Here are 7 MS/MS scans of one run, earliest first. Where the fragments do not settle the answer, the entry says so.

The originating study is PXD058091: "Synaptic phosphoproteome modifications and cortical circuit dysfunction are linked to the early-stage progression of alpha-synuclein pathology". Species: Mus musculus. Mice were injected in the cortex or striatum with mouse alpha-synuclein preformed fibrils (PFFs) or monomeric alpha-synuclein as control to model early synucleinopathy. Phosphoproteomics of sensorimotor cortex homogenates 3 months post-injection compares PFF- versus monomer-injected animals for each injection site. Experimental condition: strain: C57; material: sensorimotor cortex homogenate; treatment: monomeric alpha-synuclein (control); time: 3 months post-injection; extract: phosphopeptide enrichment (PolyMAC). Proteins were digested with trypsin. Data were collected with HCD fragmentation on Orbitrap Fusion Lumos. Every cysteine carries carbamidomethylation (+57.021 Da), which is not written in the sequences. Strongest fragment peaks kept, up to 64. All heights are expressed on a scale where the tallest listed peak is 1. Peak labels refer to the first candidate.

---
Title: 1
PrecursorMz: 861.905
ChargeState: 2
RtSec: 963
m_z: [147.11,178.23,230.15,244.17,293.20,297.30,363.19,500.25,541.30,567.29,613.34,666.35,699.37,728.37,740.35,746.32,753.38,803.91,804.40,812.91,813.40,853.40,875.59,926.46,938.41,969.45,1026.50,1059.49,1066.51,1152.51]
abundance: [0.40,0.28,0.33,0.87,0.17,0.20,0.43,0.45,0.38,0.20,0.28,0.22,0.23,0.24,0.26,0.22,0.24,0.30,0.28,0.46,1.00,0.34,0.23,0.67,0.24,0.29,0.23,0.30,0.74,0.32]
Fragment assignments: y1 = 147.11 | TK internal = 230.15 | y3 = 363.19 | y4 = 500.25 | b5-H2O = 541.30 | y5 = 613.34 | b7-H3PO4 = 699.37 | y6 = 728.37 | precursor-H3PO4²⁺ = 812.91 | precursor-NH3²⁺ = 853.40 | y8 = 926.46 | y10-H3PO4 = 1066.51
What it could be: {"ETTKVGT(+79.97)PTDIHSEK": 0.99}
Molecular formula: C69H116N19O30P
Matched intensity: 46%
Backbone bonds with an ion: 6 of 14
Observed mass: 1721.795 Da
Residues the ladder does not order: E1-T7, P8-T9, S13-E14

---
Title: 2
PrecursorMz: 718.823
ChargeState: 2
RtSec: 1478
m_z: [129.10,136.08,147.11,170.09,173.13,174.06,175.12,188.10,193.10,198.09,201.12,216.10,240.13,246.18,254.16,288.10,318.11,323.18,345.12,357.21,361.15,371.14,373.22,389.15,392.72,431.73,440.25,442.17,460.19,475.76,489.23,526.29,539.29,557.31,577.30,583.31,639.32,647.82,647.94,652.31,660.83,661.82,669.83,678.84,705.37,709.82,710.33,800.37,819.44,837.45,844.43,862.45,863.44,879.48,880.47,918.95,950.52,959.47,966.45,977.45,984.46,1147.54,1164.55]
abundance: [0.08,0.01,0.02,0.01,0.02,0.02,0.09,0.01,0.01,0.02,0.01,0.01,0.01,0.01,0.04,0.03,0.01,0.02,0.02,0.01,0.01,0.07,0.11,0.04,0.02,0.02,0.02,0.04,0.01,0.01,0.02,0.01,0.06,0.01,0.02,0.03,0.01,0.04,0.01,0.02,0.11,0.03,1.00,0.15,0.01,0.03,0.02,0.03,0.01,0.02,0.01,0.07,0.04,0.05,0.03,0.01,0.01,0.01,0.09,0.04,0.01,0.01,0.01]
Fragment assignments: b1 = 174.06 | y1 = 175.12 | NT-CO internal = 188.10 | NT-H2O internal = 198.09 | NT internal = 216.10 | RP internal = 254.16 | b2 = 288.10 | a3 = 361.15 | b3-H2O = 371.14 | y3 = 373.22 | b3 = 389.15 | y8-H3PO4²⁺ = 440.25 | b4-H2O = 442.17 | y9-H3PO4²⁺ = 475.76 | y8²⁺ = 489.23 | y5-H3PO4 = 539.29 | y11-H3PO4²⁺ = 583.31 | precursor-H3PO4²⁺ = 669.83 | precursor-H2O²⁺ = 709.82 | b7 = 800.37 | y8-H3PO4 = 879.48 | y9-H3PO4 = 950.52 | b9-H3PO4 = 966.45 | y8 = 977.45 | b11-H3PO4 = 1164.55
What it could be: {"(+42.01)-MNTAPSRPS(+79.97)PTR": 0.95}
Molecular formula: C55H94N19O22PS
Matched intensity: 66%
Backbone bonds with an ion: 7 of 11
Observed mass: 1435.631 Da
Residues the ladder does not order: P5-R7, P8-S9, P10-T11

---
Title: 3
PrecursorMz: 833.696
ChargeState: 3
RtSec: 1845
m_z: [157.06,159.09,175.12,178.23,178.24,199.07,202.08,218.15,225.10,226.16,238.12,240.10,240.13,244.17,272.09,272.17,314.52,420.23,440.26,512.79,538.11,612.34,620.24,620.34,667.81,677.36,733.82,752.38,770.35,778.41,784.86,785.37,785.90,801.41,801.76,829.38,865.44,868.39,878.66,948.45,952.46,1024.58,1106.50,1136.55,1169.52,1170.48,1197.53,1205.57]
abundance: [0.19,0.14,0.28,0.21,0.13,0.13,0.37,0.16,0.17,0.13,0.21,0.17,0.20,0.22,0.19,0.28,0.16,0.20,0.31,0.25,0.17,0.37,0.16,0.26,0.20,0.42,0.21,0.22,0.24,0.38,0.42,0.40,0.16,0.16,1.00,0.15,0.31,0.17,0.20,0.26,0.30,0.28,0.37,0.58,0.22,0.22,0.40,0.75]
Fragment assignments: y1 = 175.12 | b2 = 202.08 | b3-NH3 = 272.09 | y4 = 420.23 | y6 = 620.34 | y7 = 677.36 | y8 = 778.41 | y9 = 865.44 | y10 = 952.46 | y12 = 1136.55 | y23-H2O²⁺ = 1197.53 | y13-H3PO4 = 1205.57
What it could be: {"SNSTETLS(+79.97)PAKS(+79.97)PSSSTGSIASSR": 0.40, "SNSTET(+79.97)LSPAKS(+79.97)PSSSTGSIASSR": 0.10, "SNST(+79.97)ETLSPAKS(+79.97)PSSSTGSIASSR": 0.10, "SNS(+79.97)TETLSPAKS(+79.97)PSSSTGSIASSR": 0.05}
These differ only in where the modification sits.
Observed mass: 2498.066 Da

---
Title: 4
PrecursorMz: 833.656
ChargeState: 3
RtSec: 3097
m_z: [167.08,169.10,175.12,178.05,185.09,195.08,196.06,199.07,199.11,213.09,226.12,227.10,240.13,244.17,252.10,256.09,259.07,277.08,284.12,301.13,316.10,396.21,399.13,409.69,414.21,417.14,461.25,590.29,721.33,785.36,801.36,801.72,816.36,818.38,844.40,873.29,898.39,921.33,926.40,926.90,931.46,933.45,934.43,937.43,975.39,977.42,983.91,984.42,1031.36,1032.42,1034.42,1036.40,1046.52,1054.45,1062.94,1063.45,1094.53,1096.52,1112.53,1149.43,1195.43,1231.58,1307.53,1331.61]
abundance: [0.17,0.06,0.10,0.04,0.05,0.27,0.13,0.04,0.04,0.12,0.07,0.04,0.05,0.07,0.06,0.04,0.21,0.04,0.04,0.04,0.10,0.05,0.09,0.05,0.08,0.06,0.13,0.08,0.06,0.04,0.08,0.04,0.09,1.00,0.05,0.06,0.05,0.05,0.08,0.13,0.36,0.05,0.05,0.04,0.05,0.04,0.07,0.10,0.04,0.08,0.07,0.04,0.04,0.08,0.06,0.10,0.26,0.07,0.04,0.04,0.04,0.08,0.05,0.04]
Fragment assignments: y1 = 175.12 | b2-CH4SO = 213.09 | b2-H2O = 259.07 | b2 = 277.08 | HY internal = 301.13 | b3-H2O = 316.10 | y7²⁺ = 409.69 | HYL internal = 414.21 | b4-H2O = 417.14 | y4 = 461.25 | y5 = 590.29 | y6 = 721.33 | y7-NH3 = 801.36 | y14-H3PO4²⁺ = 816.36 | y7 = 818.38 | y16-H3PO4²⁺ = 926.40 | y16-H3PO4²⁺ isotope = 926.90 | y8 = 931.46 | y16²⁺ = 975.39 | y17-H3PO4²⁺ = 983.91 | y17-H3PO4²⁺ isotope = 984.42 | y18-H3PO4²⁺ = 1034.42 | y19-H3PO4²⁺ = 1062.94 | y19-H3PO4²⁺ isotope = 1063.45 | y9 = 1094.53 | y10 = 1231.58
What it could be: {"EM(+15.99)GTDGYS(+79.97)DSEHYLPMEGQTR": 0.70, "EM(+15.99)GTDGYSDS(+79.97)EHYLPMEGQTR": 0.30}
These differ only in where the modification sits.
Observed mass: 2497.946 Da

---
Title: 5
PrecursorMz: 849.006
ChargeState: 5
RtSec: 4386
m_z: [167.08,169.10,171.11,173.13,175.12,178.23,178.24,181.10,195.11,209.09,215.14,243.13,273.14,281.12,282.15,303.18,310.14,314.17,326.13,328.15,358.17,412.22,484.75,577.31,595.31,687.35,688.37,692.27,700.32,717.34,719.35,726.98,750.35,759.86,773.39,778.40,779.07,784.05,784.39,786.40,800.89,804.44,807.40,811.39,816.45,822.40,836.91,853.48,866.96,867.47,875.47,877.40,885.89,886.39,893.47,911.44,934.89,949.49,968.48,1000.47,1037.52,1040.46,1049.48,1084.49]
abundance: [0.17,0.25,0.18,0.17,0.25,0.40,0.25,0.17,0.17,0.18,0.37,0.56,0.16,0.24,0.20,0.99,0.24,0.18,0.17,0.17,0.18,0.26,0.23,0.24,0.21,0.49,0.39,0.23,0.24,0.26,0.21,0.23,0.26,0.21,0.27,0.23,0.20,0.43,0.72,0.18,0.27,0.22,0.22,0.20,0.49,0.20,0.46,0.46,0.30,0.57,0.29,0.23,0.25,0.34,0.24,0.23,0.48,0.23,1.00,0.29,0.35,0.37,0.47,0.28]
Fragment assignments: y1 = 175.12 | a2 = 215.14 | b2 = 243.13 | PPS internal = 282.15 | y2 = 303.18 | PTE-H2O internal = 310.14 | b3 = 314.17 | PTE internal = 328.15 | y9²⁺ = 484.75 | b6-H2O = 577.31 | b6 = 595.31 | y6 = 687.35 | y13-H2O²⁺ = 750.35 | y16-H3PO4²⁺ = 885.89 | y16-H3PO4²⁺ isotope = 886.39 | y16²⁺ = 934.89 | b10 = 949.49 | y9 = 968.48 | y10-H3PO4 = 1037.52 | y19-H3PO4²⁺ = 1049.48
What it could be: {"LEAPPSPSLGSGLGSKPLPPYPTEPSS(+79.97)PERS(+79.97)PPSPATDQR": 0.45, "LEAPPSPSLGSGLGSKPLPPYPTEPS(+79.97)S(+79.97)PERSPPSPATDQR": 0.30, "LEAPPSPSLGSGLGSKPLPPYPTEPS(+79.97)SPERS(+79.97)PPSPATDQR": 0.10}
These differ only in where the modification sits.
Observed mass: 4239.994 Da

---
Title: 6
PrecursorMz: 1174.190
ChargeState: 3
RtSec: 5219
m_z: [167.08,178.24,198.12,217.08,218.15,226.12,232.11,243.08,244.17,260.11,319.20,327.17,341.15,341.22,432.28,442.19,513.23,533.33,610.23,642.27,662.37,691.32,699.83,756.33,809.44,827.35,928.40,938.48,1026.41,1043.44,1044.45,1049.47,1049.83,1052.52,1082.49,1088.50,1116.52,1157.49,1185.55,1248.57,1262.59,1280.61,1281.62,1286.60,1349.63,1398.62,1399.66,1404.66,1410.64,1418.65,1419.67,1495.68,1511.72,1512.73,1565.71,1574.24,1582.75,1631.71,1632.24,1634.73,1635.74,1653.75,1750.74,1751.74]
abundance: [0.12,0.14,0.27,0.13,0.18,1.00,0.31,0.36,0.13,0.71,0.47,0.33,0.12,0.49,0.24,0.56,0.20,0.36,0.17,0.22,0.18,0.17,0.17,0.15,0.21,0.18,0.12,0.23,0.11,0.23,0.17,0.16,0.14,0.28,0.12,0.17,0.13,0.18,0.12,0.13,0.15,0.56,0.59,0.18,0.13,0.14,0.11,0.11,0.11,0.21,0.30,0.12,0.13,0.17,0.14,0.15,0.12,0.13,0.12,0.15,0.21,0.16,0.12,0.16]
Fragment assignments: y2 = 218.15 | a2 = 232.11 | b2 = 260.11 | y3 = 319.20 | PQT internal = 327.17 | y4 = 432.28 | PQTD internal = 442.19 | PQTDA internal = 513.23 | y5 = 533.33 | PQTDAE internal = 642.27 | y6 = 662.37 | y7 = 809.44 | y8 = 938.48 | y9 = 1052.52 | y11 = 1280.61 | y11 isotope = 1281.62 | y25²⁺ = 1410.64 | y14-H3PO4 = 1565.71 | y15 = 1750.74 | y15 isotope = 1751.74
What it could be: {"VCPQTDAENATDNKLISESS(+79.97)PMNEFETLTAK": 0.75, "VCPQTDAENATDNKLISES(+79.97)SPMNEFETLTAK": 0.10}
These differ only in where the modification sits.
Observed mass: 3519.548 Da

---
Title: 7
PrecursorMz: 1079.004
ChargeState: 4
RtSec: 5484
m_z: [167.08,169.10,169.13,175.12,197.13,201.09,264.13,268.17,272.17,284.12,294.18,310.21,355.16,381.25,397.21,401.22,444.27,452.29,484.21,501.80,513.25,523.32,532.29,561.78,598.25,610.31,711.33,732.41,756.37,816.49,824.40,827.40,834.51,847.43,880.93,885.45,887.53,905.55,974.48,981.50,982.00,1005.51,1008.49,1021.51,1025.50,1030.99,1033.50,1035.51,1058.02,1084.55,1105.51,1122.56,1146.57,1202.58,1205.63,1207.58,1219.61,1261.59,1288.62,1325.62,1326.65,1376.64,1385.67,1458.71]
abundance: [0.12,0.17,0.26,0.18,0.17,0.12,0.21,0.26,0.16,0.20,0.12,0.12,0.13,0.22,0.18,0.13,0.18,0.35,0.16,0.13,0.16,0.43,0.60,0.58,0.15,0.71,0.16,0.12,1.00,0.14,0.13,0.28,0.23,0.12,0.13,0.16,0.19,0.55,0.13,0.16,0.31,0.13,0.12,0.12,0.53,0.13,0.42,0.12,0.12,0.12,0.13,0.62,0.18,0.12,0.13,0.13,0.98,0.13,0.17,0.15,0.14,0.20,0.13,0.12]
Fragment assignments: y1 = 175.12 | y2 = 272.17 | y4 = 532.29 | y6 = 732.41 | y7 = 847.43 | b8-H3PO4 = 885.45 | y9 = 1033.50 | b20-H3PO4²⁺ = 1035.51 | y10 = 1146.57 | y11 = 1261.59 | y12 = 1376.64
What it could be: {"DSILHLHS(+79.97)PTQVDSGITDNGGGTLDVNIDDIGEDTVPYPR": 0.65, "DS(+79.97)ILHLHSPTQVDSGITDNGGGTLDVNIDDIGEDTVPYPR": 0.15}
These differ only in where the modification sits.
Observed mass: 4311.987 Da